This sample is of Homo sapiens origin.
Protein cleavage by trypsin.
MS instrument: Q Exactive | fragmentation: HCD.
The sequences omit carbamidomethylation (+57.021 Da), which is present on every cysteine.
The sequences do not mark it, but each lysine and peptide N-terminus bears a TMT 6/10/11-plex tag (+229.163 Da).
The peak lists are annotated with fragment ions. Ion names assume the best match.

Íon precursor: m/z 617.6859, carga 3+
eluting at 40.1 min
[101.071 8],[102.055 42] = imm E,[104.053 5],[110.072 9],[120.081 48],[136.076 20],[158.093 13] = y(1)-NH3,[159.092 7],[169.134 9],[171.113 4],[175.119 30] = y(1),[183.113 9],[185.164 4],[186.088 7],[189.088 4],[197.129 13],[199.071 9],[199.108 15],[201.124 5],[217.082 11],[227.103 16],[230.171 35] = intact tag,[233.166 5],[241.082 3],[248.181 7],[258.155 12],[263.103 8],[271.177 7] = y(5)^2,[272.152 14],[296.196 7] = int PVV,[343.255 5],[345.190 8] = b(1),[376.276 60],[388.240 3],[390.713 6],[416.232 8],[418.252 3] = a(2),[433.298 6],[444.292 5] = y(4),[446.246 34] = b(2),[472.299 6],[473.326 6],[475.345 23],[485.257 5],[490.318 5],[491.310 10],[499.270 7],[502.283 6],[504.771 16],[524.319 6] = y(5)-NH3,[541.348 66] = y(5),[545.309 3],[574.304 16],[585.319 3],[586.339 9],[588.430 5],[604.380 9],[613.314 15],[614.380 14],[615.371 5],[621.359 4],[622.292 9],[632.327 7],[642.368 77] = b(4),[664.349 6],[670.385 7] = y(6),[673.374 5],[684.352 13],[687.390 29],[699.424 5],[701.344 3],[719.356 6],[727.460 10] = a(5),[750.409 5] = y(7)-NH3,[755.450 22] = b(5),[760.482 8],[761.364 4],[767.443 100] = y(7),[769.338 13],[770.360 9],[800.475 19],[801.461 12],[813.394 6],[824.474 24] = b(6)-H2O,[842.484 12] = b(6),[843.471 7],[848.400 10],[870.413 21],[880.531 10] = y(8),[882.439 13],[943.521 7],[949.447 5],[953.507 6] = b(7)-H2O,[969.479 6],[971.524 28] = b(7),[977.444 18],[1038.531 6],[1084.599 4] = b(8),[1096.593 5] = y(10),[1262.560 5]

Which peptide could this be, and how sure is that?
DTPVLSELPEPVVAR (0.99)

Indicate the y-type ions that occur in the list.
y1, y4, y5, y6, y7, y8 and y10.